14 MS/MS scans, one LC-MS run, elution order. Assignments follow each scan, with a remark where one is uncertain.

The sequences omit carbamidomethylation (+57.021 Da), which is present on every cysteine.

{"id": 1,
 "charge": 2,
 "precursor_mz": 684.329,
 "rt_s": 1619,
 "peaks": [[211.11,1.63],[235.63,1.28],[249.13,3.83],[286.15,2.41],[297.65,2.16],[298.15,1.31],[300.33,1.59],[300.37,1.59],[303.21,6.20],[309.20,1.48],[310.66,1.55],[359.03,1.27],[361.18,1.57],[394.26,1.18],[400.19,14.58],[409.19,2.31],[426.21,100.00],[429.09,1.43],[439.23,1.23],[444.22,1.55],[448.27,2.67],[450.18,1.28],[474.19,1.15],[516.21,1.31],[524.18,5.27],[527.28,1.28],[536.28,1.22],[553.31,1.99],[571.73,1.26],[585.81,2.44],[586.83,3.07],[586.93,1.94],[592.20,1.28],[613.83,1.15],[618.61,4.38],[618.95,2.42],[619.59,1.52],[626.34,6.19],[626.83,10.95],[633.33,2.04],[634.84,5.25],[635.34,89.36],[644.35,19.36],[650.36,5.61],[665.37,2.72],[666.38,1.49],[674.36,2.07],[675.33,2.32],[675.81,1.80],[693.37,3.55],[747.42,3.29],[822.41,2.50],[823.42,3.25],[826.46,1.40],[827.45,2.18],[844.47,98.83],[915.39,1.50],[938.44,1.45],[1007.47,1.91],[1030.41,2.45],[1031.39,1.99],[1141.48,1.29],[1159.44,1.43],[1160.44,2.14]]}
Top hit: REGT(ph)PPPPPPSR
Posterior probability: 90%
Elemental formula: C56H91N18O20P
Explained intensity: 69%
Peaks accounted for: y5 553.31; y6 +P 650.36; y7 +P 747.42; y8 +P 844.47; b2 +RE 286.15; b4 +GT(ph) 524.18; y4-NH3 439.23; y5-NH3 536.28; y6-NH3 633.33; y8-H2O 826.46; y8-NH3 827.45; y9-H2O 1007.47; b4-H3PO4 426.21; b6-H3PO4^2 310.66; precursor-H3PO4^2 635.34; precursor-H2O^2 675.33; precursor-NH3^2 675.81

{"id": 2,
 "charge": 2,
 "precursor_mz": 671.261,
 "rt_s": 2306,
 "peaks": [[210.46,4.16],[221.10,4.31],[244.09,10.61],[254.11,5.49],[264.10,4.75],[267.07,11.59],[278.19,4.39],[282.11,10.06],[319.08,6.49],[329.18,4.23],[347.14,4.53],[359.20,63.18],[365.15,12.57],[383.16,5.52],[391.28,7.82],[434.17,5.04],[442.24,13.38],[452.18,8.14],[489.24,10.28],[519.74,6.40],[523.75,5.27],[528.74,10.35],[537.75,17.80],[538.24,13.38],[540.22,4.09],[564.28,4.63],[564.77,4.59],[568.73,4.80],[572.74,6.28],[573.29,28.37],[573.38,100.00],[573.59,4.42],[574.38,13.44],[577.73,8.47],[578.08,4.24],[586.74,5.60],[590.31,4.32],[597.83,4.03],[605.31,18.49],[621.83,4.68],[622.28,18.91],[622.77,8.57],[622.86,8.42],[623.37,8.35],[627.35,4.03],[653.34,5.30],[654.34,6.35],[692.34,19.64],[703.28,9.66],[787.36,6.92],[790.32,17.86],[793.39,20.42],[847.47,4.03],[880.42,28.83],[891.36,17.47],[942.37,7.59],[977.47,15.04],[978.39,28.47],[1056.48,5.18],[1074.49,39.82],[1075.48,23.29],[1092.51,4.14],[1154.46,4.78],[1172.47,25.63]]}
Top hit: VS(ph)PSTSYT(ph)PSR
Posterior probability: 98%
Elemental formula: C50H82N14O25P2
Explained intensity: 35%
Peaks accounted for: y3 +PSR 359.20; y4 +T(ph) 540.22; y5 +Y 703.28; y6 +S 790.32; y7 +T 891.36; y8 +S 978.39; b2 +VS(ph) 267.07; y4-H3PO4 442.24; y5-H3PO4 605.31; y6-H3PO4 692.34; y7-H3PO4 793.39; y8-H3PO4 880.42; y9-H3PO4 977.47; y9-H3PO4^2 489.24; y10-H3PO4^2 572.74

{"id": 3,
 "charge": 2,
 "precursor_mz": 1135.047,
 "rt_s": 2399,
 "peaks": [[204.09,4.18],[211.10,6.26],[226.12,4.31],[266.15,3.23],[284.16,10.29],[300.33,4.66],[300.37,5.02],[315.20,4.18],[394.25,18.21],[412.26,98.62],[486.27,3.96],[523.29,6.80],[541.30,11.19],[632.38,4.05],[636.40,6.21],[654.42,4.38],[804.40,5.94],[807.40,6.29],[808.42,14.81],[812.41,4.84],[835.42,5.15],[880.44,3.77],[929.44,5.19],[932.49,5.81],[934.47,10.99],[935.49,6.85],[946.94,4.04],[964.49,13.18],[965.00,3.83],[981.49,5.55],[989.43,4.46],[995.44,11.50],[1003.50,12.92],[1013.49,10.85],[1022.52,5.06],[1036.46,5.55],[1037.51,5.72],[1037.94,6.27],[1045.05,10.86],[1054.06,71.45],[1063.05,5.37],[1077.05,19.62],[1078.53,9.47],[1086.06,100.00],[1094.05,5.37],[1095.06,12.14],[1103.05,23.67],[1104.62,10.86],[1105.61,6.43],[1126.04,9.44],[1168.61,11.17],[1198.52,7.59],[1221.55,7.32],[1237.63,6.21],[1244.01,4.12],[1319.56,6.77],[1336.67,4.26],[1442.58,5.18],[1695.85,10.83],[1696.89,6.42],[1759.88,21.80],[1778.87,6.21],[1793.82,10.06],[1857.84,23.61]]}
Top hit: ATAPQTQHVS(ph)PM(ox)RQVEPPAK
Posterior probability: 90%
Elemental formula: C93H154N29O33PS
Explained intensity: 54%
Peaks accounted for: y3 +PAK 315.20; y4 +P 412.26; y5 +E 541.30; y10 1168.61; y17^2 1013.49; b8 835.42; b9 +V 934.47; b11 +S(ph)P 1198.52; b16 1857.84; y4-H2O 394.25; y5-H2O 523.29; y10-CH4SO 1104.62; y11-H3PO4 1237.63; y17-H3PO4^2 964.49; b3-H2O 226.12; b10-H3PO4 1003.50; b16-H3PO4 1759.88; b16-H3PO4^2 880.44; precursor-H3PO4^2 1086.06; precursor-CH4SO^2 1103.05; precursor-H2O^2 1126.04; int(PPA) 266.15

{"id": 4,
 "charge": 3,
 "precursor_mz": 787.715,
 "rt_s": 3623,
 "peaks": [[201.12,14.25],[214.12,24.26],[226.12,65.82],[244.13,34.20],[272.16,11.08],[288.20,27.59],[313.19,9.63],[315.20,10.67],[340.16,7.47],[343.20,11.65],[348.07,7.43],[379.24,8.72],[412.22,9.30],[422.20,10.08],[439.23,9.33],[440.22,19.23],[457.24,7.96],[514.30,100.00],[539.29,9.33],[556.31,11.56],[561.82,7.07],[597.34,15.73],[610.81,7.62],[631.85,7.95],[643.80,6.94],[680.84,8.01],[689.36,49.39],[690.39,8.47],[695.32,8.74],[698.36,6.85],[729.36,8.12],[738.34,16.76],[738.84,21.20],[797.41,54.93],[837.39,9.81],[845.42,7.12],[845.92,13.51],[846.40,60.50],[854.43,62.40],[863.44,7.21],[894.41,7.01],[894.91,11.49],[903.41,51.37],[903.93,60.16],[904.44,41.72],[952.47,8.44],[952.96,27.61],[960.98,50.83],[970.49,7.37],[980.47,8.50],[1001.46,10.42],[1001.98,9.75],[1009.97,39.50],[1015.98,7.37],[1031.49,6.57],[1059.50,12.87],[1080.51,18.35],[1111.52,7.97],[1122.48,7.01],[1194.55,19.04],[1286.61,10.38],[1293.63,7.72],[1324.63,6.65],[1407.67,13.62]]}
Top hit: GSVVNVNPTNTRPQSDT(ph)PEIR
Posterior probability: 98%
Elemental formula: C94H158N31O38P
Explained intensity: 63%
Peaks accounted for: y2 +IR 288.20; y4 +PE 514.30; y5 +T(ph) 695.32; y9 1122.48; y14^2 846.40; y15^2 +N 903.41; y17^2 +NV 1009.97; y18^2 +V 1059.50; b3 +GSV 244.13; b4 +V 343.20; b5 +N 457.24; b6 +V 556.31; y5-H3PO4 597.34; y12-H2O^2 738.34; y14-H3PO4^2 797.41; y14-H2O^2 837.39; y15-H3PO4^2 854.43; y15-H2O^2 894.41; y17-H3PO4^2 960.98; y17-NH3^2 1001.46; b3-H2O 226.12; b5-H2O 439.23; b5-NH3 440.22; b6-NH3 539.29; a4 315.20; int(VN) 214.12; int(VVN) 313.19; int(VNPT) 412.22; y12-H2O^2+i 738.84; y15-H2O^2+i 894.91

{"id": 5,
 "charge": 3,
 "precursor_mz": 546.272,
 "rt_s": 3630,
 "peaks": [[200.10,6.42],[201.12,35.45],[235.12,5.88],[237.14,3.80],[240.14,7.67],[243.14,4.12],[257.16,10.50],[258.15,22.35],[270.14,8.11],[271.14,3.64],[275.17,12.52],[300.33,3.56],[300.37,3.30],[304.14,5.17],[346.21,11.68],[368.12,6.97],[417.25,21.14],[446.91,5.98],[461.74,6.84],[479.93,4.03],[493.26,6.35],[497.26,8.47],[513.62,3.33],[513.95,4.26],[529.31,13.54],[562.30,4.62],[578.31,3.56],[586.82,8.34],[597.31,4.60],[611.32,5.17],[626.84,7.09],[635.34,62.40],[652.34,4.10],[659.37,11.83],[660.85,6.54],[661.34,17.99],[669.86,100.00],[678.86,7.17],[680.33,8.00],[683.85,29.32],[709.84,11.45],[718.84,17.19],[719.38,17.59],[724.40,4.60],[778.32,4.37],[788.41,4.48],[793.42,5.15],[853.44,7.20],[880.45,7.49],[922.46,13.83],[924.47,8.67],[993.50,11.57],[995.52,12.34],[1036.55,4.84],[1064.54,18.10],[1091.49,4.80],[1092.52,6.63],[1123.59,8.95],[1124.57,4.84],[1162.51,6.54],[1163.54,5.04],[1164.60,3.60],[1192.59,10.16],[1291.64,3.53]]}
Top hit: TVS(ph)PDRLELEAAQK
Posterior probability: 99%
Elemental formula: C66H114N19O27P
Explained intensity: 57%
Peaks accounted for: y2 +QK 275.17; y3 +A 346.21; y4 +A 417.25; y6 +LE 659.37; y7 +E 788.41; y9^2 +RL 529.31; y10^2 +D 586.82; y11^2 +P 635.34; y12^2 +S(ph) 718.84; b2 +TV 201.12; b3 +S(ph) 368.12; y2-H2O 257.16; y2-NH3 258.15; y10-NH3^2 578.31; y11-NH3^2 626.84; y12-H3PO4^2 669.86; y12-H2O^2 709.84; b3-H3PO4 270.14; b8-H3PO4 880.45; b11-H3PO4^2 597.31; precursor-H3PO4^3 513.62; int(AQ) 200.10; int(LE) 243.14; int(PDRLE) 611.32; precursor-H3PO4^3+i 513.95

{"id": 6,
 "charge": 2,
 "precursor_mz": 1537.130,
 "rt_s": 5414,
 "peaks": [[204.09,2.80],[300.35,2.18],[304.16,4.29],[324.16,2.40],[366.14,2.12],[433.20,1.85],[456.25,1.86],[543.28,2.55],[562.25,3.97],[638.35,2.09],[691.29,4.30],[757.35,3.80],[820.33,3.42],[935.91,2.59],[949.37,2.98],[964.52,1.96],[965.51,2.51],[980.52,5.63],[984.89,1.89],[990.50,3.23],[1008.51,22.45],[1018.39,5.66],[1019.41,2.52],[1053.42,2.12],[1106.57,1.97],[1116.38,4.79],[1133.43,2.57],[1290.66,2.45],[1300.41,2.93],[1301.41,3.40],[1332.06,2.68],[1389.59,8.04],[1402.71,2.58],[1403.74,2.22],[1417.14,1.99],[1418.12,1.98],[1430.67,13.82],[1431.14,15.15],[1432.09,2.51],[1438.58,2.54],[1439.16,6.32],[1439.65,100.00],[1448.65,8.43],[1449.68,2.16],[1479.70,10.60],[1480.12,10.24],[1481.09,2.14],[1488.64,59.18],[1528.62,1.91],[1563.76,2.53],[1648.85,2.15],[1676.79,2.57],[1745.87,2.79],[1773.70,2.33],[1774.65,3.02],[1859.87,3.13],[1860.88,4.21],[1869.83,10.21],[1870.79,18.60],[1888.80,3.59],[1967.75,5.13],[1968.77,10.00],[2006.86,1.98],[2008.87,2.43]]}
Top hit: ALEAASLSQHPPSLCIS(ph)DS(ph)EEEEEER
Posterior probability: 60%
Competing matches: ALEAASLSQHPPS(ph)LCISDS(ph)EEEEEER (35%)
The peaks do not settle the modification site.
Peaks accounted for (best match): y2 +ER 304.16; y3 +E 433.20; y4 +E 562.25; y5 +E 691.29; y6 +E 820.33; y7 +E 949.37; y8 +S(ph) 1116.38; b5 456.25; b6 +S 543.28; b10 1008.51; y8-H3PO4 1018.39; y9-H3PO4 1133.43; y10-H3PO4 1300.41; y16-H3PO4 1967.75; b7-H2O 638.35; b10-H2O 990.50; b18-H3PO4 1859.87; a10 980.52; precursor-NH3^2 1528.62; y10-H3PO4+i 1301.41; b18-H3PO4+i 1860.88; y16-H3PO4+i 1968.77

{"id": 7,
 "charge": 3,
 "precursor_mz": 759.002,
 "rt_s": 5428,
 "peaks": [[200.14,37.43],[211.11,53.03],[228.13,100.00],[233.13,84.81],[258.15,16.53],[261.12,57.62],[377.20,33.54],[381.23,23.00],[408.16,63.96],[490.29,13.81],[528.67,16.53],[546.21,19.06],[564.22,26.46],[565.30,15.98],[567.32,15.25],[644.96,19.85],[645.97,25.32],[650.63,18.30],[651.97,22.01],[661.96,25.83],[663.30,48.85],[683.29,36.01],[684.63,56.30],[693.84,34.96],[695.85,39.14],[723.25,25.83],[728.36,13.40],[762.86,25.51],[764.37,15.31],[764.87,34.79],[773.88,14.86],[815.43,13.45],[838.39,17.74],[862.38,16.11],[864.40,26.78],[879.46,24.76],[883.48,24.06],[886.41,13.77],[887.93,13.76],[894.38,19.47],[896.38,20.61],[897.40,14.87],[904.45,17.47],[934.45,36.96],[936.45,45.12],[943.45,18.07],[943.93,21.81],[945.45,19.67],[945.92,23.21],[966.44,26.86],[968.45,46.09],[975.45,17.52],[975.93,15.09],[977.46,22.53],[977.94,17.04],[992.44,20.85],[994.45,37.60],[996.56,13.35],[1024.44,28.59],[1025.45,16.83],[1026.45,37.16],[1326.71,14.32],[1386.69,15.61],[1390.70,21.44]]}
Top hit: INPYM(ox)SS(ph)PCHIEM(ox)ILTEK
Posterior probability: 85%
Competing matches: another sequence or form (15%)
Elemental formula: C94H152N23O34PS3
Explained intensity: 32%
Peaks accounted for: y3 +TEK 377.20; y4 +L 490.29; y7 +EM(ox)I 879.46; y9^2 +HI 565.30; y11 +PC 1386.69; y11^2 693.84; y14^2 +M(ox)SS(ph) 894.38; y16^2 +PY 1024.44; y16^3 683.29; b2 +IN 228.13; y2-H2O 258.15; y12-H3PO4^2 728.36; y14-CH4SO^2 862.38; y16-H3PO4^2 975.45; y16-CH4SO^2 992.44; b2-NH3 211.11; a2 200.14; int(PYM(ox)) 408.16

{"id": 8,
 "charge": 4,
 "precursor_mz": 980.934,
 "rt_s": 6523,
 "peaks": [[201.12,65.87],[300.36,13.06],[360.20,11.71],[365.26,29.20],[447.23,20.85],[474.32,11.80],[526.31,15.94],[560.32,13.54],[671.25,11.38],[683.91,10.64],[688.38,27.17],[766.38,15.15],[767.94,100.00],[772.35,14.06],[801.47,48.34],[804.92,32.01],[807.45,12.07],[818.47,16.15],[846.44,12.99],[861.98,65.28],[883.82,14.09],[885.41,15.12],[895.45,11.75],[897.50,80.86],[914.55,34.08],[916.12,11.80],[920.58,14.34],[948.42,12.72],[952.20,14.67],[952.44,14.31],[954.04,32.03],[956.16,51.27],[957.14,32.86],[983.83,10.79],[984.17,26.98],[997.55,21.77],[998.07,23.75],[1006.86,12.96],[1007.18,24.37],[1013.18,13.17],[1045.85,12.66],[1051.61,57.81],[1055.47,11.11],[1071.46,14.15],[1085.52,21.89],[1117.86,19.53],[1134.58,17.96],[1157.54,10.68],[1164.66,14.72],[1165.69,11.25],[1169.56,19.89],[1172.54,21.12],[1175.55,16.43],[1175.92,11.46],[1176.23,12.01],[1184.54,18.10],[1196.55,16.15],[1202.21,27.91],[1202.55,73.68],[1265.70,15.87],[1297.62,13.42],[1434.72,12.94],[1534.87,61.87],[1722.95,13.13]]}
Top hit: TVSS(ph)DGCST(ph)PSREEGGCSLASTPATTLHLLQLSGQR
Posterior probability: 15%
Competing matches: TVSSDGCS(ph)T(ph)PSREEGGCSLASTPATTLHLLQLSGQR (15%); TVS(ph)SDGCST(ph)PSREEGGCSLASTPATTLHLLQLSGQR (10%); TVSSDGCST(ph)PS(ph)REEGGCSLASTPATTLHLLQLSGQR (10%); another sequence or form (50%)
The peaks do not settle the modification site.
Peaks accounted for (best match): y3 +GQR 360.20; y4 +S 447.23; y5 +L 560.32; y6 +Q 688.38; y7 +L 801.47; y8 +L 914.55; y9 +H 1051.61; y9^2 526.31; y12^2 +TTL 683.91; y14 +PA 1534.87; y14^2 767.94; y15^2 +T 818.47; y16 +S 1722.95; y16^2 861.98; y17^2 +A 897.50; y18^2 +L 954.04; y19^2 +S 997.55; y22^2 +GGC 1134.58; y27^3 956.16; y31^3 1117.86; b2 +TV 201.12

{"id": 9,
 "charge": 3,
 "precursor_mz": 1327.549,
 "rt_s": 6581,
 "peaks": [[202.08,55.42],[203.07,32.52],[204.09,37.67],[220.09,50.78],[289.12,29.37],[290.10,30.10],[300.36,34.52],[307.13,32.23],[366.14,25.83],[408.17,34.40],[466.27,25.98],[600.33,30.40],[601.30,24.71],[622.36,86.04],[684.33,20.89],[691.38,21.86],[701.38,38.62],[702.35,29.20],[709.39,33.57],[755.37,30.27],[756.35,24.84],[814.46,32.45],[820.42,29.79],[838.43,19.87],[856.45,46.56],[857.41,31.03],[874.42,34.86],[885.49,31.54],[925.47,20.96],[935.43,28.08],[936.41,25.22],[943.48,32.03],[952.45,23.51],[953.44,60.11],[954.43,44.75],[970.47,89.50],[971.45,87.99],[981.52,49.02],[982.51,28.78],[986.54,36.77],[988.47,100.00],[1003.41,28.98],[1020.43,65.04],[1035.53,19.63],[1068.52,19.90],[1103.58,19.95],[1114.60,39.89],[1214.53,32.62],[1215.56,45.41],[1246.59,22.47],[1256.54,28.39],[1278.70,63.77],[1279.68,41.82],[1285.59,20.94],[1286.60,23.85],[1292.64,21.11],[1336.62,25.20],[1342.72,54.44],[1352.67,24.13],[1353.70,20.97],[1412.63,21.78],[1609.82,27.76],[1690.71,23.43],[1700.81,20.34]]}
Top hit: SLTGQNTATNPPGLTGVSFS(ph)SSSSSSSSSS(ph)PSNENATSNS
Posterior probability: 15%
Competing matches: SLTGQNTATNPPGLTGVS(ph)FSSSSSSSSSSS(ph)PSNENATSNS (10%); SLTGQNTATNPPGLTGVSFS(ph)SSSSS(ph)SSSSSPSNENATSNS (5%); SLTGQNTATNPPGLTGVSFS(ph)SSSSSSSS(ph)SSPSNENATSNS (5%); another sequence or form (65%)
The peaks do not settle the modification site.
Peaks accounted for (best match): y2 +NS 220.09; y3 +S 307.13; y4 +T 408.17; y10 1020.43; b6 601.30; b7 +T 702.35; b9 +AT 874.42; b10 +N 988.47; b14 1352.67; b17 +TGV 1609.82; y2-H2O 202.08; y2-NH3 203.07; y3-H2O 289.12; y3-NH3 290.10; y10-NH3 1003.41; b7-H2O 684.33; b8-H2O 755.37; b8-NH3 756.35; b9-NH3 857.41; b10-H2O 970.47; b10-NH3 971.45; int(PPGLT) 466.27

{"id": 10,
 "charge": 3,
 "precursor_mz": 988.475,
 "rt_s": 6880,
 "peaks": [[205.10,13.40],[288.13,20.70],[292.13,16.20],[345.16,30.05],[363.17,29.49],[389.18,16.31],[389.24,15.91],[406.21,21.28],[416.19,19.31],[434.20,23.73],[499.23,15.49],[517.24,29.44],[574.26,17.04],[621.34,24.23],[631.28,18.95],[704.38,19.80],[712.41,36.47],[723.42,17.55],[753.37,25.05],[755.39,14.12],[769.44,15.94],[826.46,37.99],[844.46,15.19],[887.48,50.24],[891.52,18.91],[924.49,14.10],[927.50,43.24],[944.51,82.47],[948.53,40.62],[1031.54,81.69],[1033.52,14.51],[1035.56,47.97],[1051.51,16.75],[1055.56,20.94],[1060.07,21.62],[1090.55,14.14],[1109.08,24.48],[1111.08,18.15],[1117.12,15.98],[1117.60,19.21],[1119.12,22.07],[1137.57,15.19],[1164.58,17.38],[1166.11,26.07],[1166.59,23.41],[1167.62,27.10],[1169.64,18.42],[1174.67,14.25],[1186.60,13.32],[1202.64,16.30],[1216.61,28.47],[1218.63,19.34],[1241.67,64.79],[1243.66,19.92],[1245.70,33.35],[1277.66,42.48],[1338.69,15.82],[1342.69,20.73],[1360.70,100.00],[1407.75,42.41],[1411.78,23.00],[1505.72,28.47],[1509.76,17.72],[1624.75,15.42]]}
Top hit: ASFGATGGPPAHLLT(ph)PS(ph)PLSGPGGSSLLEK
Posterior probability: 90%
Elemental formula: C125H201N33O46P2
Explained intensity: 53%
Peaks accounted for: y3 +LEK 389.24; y9 887.48; y10 +G 944.51; y11 +S 1031.54; y13 +PL 1241.67; y13^2 621.34; y15 +PS(ph) 1505.72; y15^2 753.37; b4 363.17; b5 +A 434.20; b13 1164.58; b14 +L 1277.66; y15-H3PO4 1407.75; y15-H3PO4^2 704.38; y22-H3PO4^2 1109.08; y23-H3PO4^2 1137.57; y25-H3PO4^2 1216.61; b3-H2O 288.13; b4-H2O 345.16; b5-H2O 416.19; b6-H2O 517.24; b7-H2O 574.26; b15-H3PO4 1360.70; b17-H3PO4 1624.75; a5 406.21; int(FG) 205.10; int(SFG) 292.13

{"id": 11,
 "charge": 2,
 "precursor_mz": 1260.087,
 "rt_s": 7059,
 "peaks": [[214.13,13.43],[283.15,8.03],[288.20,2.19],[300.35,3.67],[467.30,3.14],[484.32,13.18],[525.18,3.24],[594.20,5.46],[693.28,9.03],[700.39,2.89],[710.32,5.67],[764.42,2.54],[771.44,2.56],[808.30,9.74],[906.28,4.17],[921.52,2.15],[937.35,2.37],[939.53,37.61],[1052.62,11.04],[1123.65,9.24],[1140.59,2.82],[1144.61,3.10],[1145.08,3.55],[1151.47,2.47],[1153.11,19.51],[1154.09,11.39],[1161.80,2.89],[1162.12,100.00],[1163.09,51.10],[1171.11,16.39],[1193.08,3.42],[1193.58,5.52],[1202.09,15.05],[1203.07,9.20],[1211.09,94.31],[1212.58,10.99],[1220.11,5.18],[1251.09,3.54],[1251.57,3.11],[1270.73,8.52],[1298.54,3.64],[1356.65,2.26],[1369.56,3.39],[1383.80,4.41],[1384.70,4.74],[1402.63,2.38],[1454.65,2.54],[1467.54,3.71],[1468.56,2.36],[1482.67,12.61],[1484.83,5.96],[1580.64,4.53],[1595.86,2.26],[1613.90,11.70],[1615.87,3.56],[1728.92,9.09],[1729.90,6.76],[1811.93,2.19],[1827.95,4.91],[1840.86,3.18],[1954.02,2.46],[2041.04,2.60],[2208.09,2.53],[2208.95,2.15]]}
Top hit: RGS(ph)SGS(ph)VDETLFALPAASEPVIR
Posterior probability: 75%
Competing matches: RGSS(ph)GS(ph)VDETLFALPAASEPVIR (10%); RGS(ph)S(ph)GSVDETLFALPAASEPVIR (10%)
The peaks do not settle the modification site.
Peaks accounted for (best match): y2 +IR 288.20; y4 +PV 484.32; y6 +SE 700.39; y7 +A 771.44; y9 +PA 939.53; y10 +L 1052.62; y11 +A 1123.65; y12 +F 1270.73; y13 +L 1383.80; y14 +T 1484.83; y15 +E 1613.90; y16 +D 1728.92; y17 +V 1827.95; b2 +RG 214.13; b5 +S(ph)SG 525.18; b8 +S(ph)VD 906.28; b13 1467.54; b14 +L 1580.64; y4-NH3 467.30; y9-H2O 921.52; y15-H2O 1595.86; y19-H3PO4 1954.02; y20-H3PO4 2041.04; y21-H3PO4 2208.09; b3-H3PO4 283.15; b6-H3PO4 594.20; b7-H3PO4 693.28; b8-H3PO4 808.30; b9-H3PO4 937.35; b11-H3PO4 1151.47; b12-H3PO4 1298.54; b13-H3PO4 1369.56; b14-H3PO4 1482.67; precursor-H3PO4^2 1211.09; precursor-H2O^2 1251.09; precursor-NH3^2 1251.57

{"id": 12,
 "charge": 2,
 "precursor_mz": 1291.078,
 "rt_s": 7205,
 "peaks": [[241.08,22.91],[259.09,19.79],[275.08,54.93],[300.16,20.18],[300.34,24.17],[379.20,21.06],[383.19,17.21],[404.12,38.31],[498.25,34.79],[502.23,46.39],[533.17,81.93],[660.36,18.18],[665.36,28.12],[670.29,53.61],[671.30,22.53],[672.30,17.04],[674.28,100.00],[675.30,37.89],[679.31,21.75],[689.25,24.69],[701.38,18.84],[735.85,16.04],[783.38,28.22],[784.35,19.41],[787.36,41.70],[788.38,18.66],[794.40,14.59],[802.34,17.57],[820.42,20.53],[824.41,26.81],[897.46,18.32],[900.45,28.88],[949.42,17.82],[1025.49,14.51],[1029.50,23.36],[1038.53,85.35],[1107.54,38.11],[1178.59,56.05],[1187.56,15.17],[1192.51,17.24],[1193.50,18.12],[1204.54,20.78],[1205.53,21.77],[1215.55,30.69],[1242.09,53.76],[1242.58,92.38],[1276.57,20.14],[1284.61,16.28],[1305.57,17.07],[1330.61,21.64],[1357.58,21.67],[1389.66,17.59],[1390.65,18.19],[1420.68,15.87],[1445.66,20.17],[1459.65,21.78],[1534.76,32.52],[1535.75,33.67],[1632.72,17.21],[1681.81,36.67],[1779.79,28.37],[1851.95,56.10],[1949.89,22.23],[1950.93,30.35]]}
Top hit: NCEEVGLFNELAS(ph)PFENEFKK
Posterior probability: 99%
Elemental formula: C111H166N27O40PS
Explained intensity: 52%
Peaks accounted for: y5 665.36; y6 +E 794.40; y8 +PF 1038.53; y9 +S(ph) 1205.53; y10 +A 1276.57; y11 +L 1389.66; y13 +NE 1632.72; y14 +F 1779.79; y16 +GL 1949.89; b2 +NC 275.08; b3 +E 404.12; b4 +E 533.17; b6 +VG 689.25; b7 +L 802.34; b8 +F 949.42; b10 +NE 1192.51; b11 +L 1305.57; y9-H3PO4 1107.54; y10-H3PO4 1178.59; y12-H3PO4 1420.68; y13-H3PO4 1534.76; y14-H3PO4 1681.81; y16-H3PO4 1851.95; b13-H3PO4 1445.66; precursor-H3PO4^2 1242.09; int(EE-H2O) 241.08; int(EE) 259.09; precursor-H3PO4^2+i 1242.58; y13-H3PO4+i 1535.75

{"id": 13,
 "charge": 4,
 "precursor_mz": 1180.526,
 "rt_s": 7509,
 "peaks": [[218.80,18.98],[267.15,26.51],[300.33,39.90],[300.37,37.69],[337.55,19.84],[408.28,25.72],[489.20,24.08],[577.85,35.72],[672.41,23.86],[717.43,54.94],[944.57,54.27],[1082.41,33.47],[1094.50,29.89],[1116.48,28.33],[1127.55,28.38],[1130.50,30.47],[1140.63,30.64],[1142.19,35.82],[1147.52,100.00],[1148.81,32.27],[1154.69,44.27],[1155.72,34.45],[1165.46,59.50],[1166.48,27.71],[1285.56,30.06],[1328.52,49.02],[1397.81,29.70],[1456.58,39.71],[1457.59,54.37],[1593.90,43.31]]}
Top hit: IYHPSCYEDYQNTSSFDCTPS(ph)PSKT(ph)PVENPLNIMLNIVK
Posterior probability: 15%
Competing matches: IYHPSCYEDYQNTSSFDCTPS(ph)PS(ph)KTPVENPLNIMLNIVK (15%); IYHPSCYEDYQNTSSFDCT(ph)PS(ph)PSKTPVENPLNIMLNIVK (5%); another sequence or form (65%)
The peaks do not settle the modification site.
Peaks accounted for (best match): y6 717.43; y8 +NI 944.57; y10 +PL 1154.69; y10^2 577.85; y14 1593.90; y19^2 1127.55; b9 1165.46; b10 +Y 1328.52; b11 +Q 1456.58; b11+i 1457.59

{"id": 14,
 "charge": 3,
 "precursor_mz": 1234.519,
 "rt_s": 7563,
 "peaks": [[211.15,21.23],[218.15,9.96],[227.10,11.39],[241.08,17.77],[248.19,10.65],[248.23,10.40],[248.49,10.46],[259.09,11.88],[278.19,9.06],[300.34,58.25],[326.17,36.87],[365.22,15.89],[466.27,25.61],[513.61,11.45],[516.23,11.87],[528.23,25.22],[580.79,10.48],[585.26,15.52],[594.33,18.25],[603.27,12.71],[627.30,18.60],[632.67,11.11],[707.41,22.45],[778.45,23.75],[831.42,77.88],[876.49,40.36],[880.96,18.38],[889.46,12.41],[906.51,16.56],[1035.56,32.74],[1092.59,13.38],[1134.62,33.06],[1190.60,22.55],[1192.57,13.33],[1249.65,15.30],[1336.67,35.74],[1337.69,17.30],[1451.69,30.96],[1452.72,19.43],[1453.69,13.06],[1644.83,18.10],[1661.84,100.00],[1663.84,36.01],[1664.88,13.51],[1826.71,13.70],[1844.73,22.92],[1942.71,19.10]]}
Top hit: EEKESPFS(ph)S(ph)EEEEEDVPLDSDVEQALQTFAK
Posterior probability: 50%
Competing matches: EEKES(ph)PFSS(ph)EEEEEDVPLDSDVEQALQTFAK (25%); EEKES(ph)PFS(ph)SEEEEEDVPLDSDVEQALQTFAK (25%)
The peaks do not settle the modification site.
Peaks accounted for (best match): y2 +AK 218.15; y3 +F 365.22; y4 +T 466.27; y5 +Q 594.33; y6 +L 707.41; y7 +A 778.45; y8 +Q 906.51; y9 +E 1035.56; y10 +V 1134.62; y11 +D 1249.65; y12 +S 1336.67; y13 +D 1451.69; y15 +PL 1661.84; y15^2 831.42; y16^2 +V 880.96; b2 +EE 259.09; b4 +KE 516.23; b5 +S 603.27; y15-NH3 1644.83; b2-H2O 241.08; b5-H2O 585.26; b16-H3PO4 1942.71; int(PL) 211.15; int(PLD) 326.17; int(PLDSD) 528.23; int(PLDSDV) 627.30

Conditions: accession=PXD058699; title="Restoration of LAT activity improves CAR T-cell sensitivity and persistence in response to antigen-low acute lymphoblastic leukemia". Organism(s): Homo sapiens. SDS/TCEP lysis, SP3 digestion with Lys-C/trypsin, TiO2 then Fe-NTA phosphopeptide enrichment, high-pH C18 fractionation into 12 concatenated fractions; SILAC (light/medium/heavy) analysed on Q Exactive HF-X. The sample: strain: Jurkat (CD22BBz CAR clone) co-incubated with NALM6; material: cells; time: 15 min co-incubation; extract: phosphopeptides (TiO2 and Fe-NTA enrichment); fraction: high pH fraction 11. The proteins underwent trypsin digestion. Tandem mass spectra were obtained on Q Exactive HF-X by means of HCD fragmentation.